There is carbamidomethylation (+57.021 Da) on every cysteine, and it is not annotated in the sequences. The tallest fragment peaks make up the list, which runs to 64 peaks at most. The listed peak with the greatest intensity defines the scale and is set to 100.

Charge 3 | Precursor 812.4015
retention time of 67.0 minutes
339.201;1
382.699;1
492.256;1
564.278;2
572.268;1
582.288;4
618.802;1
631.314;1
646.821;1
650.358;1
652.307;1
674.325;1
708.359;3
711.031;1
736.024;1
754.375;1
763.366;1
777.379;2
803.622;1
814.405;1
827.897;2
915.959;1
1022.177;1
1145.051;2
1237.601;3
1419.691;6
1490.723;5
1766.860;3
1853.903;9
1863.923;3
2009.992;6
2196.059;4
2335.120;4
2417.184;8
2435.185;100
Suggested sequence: [Gln->pyro-Glu]-QKGEGVSLYAPSHGLQEVYFDK
Conf.: good, 90%
Modified residues: cyclisation to pyroglutamate on the N-terminus | Error: +0.9 ppm | Observed mass: 2434.183 Da
What each peak is:
339.201;1 (?)
382.699;1 (b8-H2O++)
492.256;1 (PSHGL internal)
564.278;2 (b6-H2O)
572.268;1 (y4)
582.288;4 (b6)
618.802;1 (?)
631.314;1 (?)
646.821;1 (?)
650.358;1 (?)
652.307;1 (?)
674.325;1 (?)
708.359;3 (?)
711.031;1 (?)
736.024;1 (?)
754.375;1 (b15++)
763.366;1 (?)
777.379;2 (?)
803.622;1 (?)
814.405;1 (?)
827.897;2 (?)
915.959;1 (?)
1022.177;1 (?)
1145.051;2 (b21++)
1237.601;3 (?)
1419.691;6 (y12)
1490.723;5 (y13)
1766.860;3 (y15)
1853.903;9 (y16)
1863.923;3 (b18)
2009.992;6 (y18)
2196.059;4 (y20)
2335.120;4 (?)
2417.184;8 (?)
2435.185;100 (precursor)

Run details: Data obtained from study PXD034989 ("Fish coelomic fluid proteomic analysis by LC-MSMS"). Peptides were generated by digestion with trypsin. Acquisition instrument: timsTOF Pro.